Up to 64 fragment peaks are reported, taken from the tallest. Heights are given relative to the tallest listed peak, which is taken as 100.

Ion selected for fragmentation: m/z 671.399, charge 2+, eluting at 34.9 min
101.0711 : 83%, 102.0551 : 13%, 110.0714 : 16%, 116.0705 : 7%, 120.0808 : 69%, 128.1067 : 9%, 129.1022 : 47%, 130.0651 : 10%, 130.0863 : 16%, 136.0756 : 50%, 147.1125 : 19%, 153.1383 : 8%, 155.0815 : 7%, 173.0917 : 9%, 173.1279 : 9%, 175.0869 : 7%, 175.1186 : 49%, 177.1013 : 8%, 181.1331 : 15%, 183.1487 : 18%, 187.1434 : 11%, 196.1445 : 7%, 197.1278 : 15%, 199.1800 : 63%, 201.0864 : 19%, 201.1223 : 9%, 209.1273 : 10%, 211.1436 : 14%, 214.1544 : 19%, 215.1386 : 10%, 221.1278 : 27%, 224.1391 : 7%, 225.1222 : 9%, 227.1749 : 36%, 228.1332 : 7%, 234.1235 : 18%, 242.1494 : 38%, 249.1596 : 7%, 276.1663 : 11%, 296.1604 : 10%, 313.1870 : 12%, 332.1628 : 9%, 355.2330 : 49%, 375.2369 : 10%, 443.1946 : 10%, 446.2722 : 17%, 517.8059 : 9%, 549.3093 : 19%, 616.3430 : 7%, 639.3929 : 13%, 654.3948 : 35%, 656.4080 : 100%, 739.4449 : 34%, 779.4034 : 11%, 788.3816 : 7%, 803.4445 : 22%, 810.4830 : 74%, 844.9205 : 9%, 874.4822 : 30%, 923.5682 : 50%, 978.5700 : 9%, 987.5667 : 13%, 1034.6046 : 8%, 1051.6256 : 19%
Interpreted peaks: {"101.0711": "immonium Q", "175.1186": "y1", "199.1800": "a2", "227.1749": "b2", "276.1663": "y2", "313.1870": "int(QLA)", "332.1628": "int(LAM(ox))", "355.2330": "b3", "375.2369": "y3", "446.2722": "y4", "549.3093": "y10-H2O^2", "656.4080": "y6", "739.4449": "y7-CH4SO", "803.4445": "y7", "810.4830": "y8-CH4SO", "874.4822": "y8", "923.5682": "y9-CH4SO", "987.5667": "y9", "1051.6256": "y10-CH4SO"}
Top hit: LLQLAM(ox)PIAVTR
Conf.: almost certain, 99%
Modified residues: oxidation on M6 | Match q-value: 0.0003 | From protein: Protein LDB19 (LDB19, Q12502) | Residues: 257-268 | Measured neutral mass: 1340.783 Da | Order not shown by the fragments: P7-I8

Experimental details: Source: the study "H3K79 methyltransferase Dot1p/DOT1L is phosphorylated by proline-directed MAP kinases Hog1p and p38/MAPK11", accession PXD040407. Derived from Saccharomyces cerevisiae. The sample was digested using trypsin. The mass spectrometer was Q Exactive HF.